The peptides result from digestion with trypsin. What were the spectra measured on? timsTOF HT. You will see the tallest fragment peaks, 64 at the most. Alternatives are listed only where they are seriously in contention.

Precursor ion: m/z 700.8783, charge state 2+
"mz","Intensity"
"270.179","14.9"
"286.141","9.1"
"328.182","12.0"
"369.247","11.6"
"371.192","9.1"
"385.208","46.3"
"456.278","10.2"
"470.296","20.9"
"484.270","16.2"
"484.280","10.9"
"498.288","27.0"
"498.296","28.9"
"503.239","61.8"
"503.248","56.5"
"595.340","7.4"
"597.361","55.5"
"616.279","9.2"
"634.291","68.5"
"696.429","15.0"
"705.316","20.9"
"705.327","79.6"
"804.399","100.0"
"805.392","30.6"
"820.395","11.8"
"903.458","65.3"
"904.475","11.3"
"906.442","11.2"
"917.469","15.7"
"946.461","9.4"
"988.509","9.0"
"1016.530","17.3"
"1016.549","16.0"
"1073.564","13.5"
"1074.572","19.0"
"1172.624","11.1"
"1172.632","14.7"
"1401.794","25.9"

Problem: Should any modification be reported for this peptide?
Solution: No, there is none to report.

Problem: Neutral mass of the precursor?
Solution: Computed: 1399.742 Da. Method: (m/z − 1.00728) × 2.

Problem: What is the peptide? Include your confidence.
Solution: DVIGLVVAMPDGSK
Conf.: 99%

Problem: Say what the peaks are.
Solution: {"328.182": "b3", "385.208": "b4", "470.296": "a5", "498.296": "b5", "503.248": "y5", "597.361": "b6", "616.279": "y6-H2O", "634.291": "y6", "696.429": "b7", "705.327": "y7", "804.399": "y8", "903.458": "y9", "1016.549": "y10", "1073.564": "y11"}

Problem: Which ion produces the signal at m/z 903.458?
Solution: Peak at m/z 903.458, assigned y9: the last 9 residues (VVAMPDGSK), charge 1+.

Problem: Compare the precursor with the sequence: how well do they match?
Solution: We calculate m/z 700.8763, so the error is +2.8 ppm.